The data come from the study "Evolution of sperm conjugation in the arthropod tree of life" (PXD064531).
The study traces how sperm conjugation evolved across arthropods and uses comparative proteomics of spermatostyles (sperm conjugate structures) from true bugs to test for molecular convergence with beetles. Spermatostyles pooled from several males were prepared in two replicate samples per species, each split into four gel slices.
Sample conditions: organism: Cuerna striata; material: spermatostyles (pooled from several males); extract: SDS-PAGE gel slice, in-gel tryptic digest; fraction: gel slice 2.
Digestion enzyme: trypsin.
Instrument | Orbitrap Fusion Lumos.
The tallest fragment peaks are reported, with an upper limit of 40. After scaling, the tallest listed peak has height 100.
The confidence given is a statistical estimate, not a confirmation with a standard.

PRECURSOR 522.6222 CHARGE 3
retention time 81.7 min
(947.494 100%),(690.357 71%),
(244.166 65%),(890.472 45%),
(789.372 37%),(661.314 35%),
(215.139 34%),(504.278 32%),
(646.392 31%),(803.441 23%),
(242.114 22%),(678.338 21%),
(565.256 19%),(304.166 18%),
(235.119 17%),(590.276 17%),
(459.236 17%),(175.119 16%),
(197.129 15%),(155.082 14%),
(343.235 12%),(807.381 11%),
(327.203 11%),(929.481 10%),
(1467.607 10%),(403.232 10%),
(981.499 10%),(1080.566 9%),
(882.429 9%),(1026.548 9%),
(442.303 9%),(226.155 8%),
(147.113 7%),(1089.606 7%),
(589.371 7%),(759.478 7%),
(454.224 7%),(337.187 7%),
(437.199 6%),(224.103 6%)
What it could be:
1. EIPHMAQIGFVVPK (99%)
Monoisotopic mass: 1564.8436 Da; Precursor mass error: +0.8 ppm; Matched intensity: 46%; Backbone bonds with an ion: 8 of 13
Interpreted peaks:
y1	147.11
a2	215.14
y2-18	226.16
y2	244.17
int(GFV)	304.17
y3	343.24
int(GFVV)	403.23
int(PHMA)	437.20
y4	442.30
b4-18	459.24
int(PHMAQ)	565.26
y5	589.37
b5-18	590.28
y6	646.39
b6-18	661.31
int(PHMAQI)	678.34
y7	759.48
b7-18	789.37
b7	807.38
y10	1089.61